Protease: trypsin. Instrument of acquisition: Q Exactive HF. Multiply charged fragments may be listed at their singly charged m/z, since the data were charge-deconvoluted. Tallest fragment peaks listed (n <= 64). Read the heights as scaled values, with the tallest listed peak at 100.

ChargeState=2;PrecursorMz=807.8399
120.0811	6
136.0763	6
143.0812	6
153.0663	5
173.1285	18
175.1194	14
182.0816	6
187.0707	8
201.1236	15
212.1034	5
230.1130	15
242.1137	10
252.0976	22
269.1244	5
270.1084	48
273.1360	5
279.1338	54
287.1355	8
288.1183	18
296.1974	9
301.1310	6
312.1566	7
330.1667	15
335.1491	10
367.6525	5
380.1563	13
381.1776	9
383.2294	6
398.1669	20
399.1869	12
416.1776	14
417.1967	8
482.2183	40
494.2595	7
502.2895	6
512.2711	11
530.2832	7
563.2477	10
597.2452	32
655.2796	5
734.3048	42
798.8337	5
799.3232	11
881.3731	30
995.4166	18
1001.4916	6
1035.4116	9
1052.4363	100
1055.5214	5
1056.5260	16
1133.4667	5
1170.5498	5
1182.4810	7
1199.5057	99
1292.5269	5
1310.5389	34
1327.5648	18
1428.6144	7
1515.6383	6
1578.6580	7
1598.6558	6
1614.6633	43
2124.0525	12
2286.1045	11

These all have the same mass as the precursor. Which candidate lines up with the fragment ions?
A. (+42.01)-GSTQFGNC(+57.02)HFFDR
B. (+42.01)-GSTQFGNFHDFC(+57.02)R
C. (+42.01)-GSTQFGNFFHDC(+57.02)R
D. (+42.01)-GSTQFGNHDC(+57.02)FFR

(+42.01)-GSTQFGNFHDFC(+57.02)R, listed as B. Ion matches (b and y): 13 for A, 17 for B, 14 for C and 13 for D.

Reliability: 0.99
Fragment matches: 120.0811: immonium F, 175.1194: y1+, 187.0707: b2+, 212.1034: int(TQ-H2O), 230.1130: int(TQ), 270.1084: b3-H2O+, 288.1183: b3+, 335.1491: y2+, 398.1669: b4-H2O+, 416.1776: b4+, 482.2183: y3+, 563.2477: b5+, 597.2452: y4+, 655.2796: y10-H2O++, 734.3048: b7+, 798.8337: p-H2O++, 799.3232: p-NH3++, 881.3731: b8+, 995.4166: y7+, 1035.4116: y8-NH3+, 1052.4363: y8+, 1133.4667: b10+, 1182.4810: y9-NH3+, 1199.5057: y9+, 1310.5389: y10-NH3+, 1327.5648: y10+, 1428.6144: y11+, 1515.6383: y12+